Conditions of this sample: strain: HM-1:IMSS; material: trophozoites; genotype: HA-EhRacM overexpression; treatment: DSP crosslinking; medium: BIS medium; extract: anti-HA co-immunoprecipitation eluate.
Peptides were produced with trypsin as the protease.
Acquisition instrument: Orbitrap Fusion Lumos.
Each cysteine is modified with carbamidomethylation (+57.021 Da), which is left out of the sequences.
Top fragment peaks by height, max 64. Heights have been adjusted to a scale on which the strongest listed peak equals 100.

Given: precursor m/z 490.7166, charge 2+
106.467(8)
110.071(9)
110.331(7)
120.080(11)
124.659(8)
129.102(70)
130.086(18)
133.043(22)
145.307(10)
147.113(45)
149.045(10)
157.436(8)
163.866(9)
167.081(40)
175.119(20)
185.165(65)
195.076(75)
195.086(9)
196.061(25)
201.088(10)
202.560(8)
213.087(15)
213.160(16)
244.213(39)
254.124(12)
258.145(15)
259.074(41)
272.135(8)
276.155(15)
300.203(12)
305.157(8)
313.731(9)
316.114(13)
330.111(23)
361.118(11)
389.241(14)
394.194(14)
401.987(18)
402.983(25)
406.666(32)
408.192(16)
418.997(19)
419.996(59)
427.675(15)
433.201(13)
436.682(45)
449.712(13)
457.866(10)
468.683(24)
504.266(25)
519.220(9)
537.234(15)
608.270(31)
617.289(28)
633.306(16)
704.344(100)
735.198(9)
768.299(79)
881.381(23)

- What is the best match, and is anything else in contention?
    EM[Oxidation]AEDLEK - very strong, 99%

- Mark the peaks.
  704.344 = y6; 129.102 = y1-H2O; 147.113 = y1; 259.074 = b2-H2O; 504.266 = y4; 330.111 = b3-H2O; 130.086 = y1-NH3; 633.306 = y5; 258.145 = y2-H2O; 213.087 = b2-CH4SO; 276.155 = y2; 389.241 = y3; 316.114 = int AED
Looks chimeric with: VLCAECTK (2+), giving 213.160 = b2; 408.192 = y3; 537.234 = y4; 608.270 = y5; 768.299 = y6; 881.381 = y7